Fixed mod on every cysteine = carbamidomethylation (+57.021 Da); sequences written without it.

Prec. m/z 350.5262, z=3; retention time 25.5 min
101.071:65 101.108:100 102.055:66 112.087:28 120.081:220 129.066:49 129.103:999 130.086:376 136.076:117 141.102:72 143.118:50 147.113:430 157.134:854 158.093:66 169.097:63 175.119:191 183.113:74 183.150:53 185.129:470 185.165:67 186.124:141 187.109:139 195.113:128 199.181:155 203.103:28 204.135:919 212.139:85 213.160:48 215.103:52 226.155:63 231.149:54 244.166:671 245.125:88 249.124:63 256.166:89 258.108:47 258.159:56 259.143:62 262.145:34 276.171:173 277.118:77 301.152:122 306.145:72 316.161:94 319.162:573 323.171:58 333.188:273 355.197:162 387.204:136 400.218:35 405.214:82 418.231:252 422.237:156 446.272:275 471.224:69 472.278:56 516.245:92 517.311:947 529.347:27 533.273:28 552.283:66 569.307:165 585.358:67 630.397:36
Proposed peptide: KFEQVVDGK
Probability correct: 0.99
Calculated mass: 1048.5553 Da
Mass error: +1.4 ppm
Intensity explained: 44%
Bonds covered: 7 of 8
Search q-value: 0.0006
Protein match: Serine hydroxymethyltransferase (glyA, S6A353)
Neutral mass: 1048.557 Da
Marked peaks: 101.071 = immonium Q; 101.108 = a(1)+; 102.055 = immonium E; 120.081 = immonium F; 129.103 = y(1)-H2O+; 130.086 = y(1)-NH3+; 147.113 = y(1)+; 186.124 = y(2)-H2O+; 187.109 = y(2)-NH3+; 204.135 = y(2)+; 258.159 = b(2)-H2O+; 259.143 = b(2)-NH3+; 276.171 = b(2)+; 301.152 = y(3)-H2O+; 319.162 = y(3)+; 387.204 = b(3)-H2O+; 400.218 = y(4)-H2O+; 405.214 = b(3)+; 418.231 = y(4)+; 516.245 = b(4)-NH3+; 533.273 = b(4)+

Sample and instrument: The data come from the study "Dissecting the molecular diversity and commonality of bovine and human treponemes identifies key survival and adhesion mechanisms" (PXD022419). Experimental condition: organism: Treponema pedis; material: cell pellet. The sample was digested using trypsin. MS instrument: Q Exactive.